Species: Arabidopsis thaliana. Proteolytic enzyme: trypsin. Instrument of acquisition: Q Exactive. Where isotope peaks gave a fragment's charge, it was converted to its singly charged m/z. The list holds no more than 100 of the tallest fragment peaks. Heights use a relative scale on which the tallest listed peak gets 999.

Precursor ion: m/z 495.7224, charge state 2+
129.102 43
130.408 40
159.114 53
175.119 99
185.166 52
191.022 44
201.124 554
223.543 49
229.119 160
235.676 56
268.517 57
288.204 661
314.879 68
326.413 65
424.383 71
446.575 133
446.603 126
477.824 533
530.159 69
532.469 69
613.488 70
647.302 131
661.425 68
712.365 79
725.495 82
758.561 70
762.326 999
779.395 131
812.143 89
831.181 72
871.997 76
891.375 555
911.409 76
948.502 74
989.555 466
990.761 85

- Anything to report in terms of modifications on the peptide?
  None to report.

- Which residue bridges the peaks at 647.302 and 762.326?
  The spacing of 115.024 matches aspartate (D), whose residue mass is 115.027.

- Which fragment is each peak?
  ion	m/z
y1	175.119
y2	288.204
y5	647.302
y6	762.326
y7	891.375
b2	229.119
a2	201.124

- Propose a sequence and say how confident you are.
  VEDDEDLR
Estimated probability: 99%

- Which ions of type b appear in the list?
  b2.